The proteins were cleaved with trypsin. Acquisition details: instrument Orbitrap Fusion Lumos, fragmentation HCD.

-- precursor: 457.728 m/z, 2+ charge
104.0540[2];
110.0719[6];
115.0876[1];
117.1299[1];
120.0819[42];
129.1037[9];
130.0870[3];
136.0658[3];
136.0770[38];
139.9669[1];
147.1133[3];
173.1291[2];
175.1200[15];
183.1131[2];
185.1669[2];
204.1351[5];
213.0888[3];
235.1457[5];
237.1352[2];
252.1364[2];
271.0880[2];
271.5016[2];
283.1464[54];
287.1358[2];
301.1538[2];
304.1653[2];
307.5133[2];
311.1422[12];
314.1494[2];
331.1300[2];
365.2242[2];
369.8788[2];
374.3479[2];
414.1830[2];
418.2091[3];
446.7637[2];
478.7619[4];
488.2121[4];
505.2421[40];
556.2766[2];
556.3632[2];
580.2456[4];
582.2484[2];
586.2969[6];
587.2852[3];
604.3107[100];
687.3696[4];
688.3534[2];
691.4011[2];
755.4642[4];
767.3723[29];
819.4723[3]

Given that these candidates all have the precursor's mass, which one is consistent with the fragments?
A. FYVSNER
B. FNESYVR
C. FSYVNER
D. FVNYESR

Answer: A
b and y ions matched in the spectrum: 7 for A, 2 for B, 4 for C and 2 for D.

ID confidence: firm, 99%
Ion assignments: 120.0819 imm. F | 136.0770 imm. Y | 175.1200 y1 | 283.1464 a2 | 287.1358 y2-NH3 | 301.1538 internal VSN | 304.1653 y2 | 311.1422 b2 | 331.1300 internal SNE | 418.2091 y3 | 488.2121 y4-NH3 | 505.2421 y4 | 586.2969 y5-H2O | 587.2852 y5-NH3 | 604.3107 y5 | 767.3723 y6